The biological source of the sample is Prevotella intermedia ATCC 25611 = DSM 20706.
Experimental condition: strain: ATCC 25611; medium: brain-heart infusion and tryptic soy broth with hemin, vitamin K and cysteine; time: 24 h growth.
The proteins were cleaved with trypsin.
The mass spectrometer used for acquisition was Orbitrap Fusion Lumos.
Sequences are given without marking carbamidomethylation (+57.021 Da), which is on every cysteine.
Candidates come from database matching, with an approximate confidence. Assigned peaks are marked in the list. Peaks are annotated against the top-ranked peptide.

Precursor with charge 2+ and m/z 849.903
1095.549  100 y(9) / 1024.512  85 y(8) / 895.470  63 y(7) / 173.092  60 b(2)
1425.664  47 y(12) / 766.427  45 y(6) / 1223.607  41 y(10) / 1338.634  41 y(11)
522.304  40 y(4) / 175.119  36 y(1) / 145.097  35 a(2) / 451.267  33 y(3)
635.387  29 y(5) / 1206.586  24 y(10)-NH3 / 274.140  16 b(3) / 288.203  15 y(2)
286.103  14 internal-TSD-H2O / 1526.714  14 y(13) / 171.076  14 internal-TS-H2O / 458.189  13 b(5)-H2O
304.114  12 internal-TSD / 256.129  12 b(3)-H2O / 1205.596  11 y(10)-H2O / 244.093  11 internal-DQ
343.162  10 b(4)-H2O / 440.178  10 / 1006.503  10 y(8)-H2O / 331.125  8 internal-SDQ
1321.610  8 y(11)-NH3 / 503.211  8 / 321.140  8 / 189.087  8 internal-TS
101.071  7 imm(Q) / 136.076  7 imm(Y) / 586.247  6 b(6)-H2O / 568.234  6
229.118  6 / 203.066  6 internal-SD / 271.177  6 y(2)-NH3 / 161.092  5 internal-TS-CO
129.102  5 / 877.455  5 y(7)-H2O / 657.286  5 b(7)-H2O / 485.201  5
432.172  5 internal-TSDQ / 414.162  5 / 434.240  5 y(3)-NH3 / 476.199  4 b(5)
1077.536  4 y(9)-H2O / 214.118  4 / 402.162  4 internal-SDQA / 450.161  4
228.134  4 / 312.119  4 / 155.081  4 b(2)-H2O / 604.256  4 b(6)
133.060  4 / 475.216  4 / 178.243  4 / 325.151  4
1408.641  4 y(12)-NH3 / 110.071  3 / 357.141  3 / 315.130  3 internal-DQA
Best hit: TATSDQAEEMLAYIR (confidence 0.99)
PTMs: none
Elemental formula: C71H115N19O27S
Bond coverage: 13 of 14
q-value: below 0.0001
Protein match: Triosephosphate isomerase (tpiA, A0A2M8TS90)
Protein positions: 631-645
Stretches of unproven order: T1-A2